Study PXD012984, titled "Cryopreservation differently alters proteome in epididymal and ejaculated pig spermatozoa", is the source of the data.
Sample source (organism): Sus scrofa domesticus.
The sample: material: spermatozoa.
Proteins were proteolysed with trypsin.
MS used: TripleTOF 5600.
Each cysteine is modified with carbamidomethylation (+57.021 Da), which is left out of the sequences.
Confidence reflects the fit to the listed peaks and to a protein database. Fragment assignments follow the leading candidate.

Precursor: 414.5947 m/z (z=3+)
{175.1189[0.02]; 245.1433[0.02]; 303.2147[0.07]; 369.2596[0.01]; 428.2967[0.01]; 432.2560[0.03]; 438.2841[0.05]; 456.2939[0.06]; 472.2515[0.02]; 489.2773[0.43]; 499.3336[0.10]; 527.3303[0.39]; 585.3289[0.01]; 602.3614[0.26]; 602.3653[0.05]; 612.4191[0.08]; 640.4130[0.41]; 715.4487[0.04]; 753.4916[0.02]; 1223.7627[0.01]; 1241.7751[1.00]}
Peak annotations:
175.1189,y1 +R
303.2147,y2 +K
432.2560,y3 +E
489.2773,y4 +G
245.1433,y4^2+
602.3614,y5 +L
715.4487,y6 +L
369.2596,b3 +RLV
456.2939,b4 +S
527.3303,b5 +A
640.4130,b6 +L
753.4916,b7 +L
472.2515,y4-NH3
585.3289,y5-NH3
438.2841,b4-H2O
428.2967,a4
499.3336,a5
612.4191,a6
1241.7751,p
Candidates, best first:
1. RLVSALLGEKR, probability 99%
PTMs: none | Precursor mass error: +0.6 ppm | Intensity explained: 98% | Protein: A-kinase anchoring protein 4 (AKAP4, A0A286ZWH7) | Position in protein: 435-445 | Residues the ladder does not order: R1-V3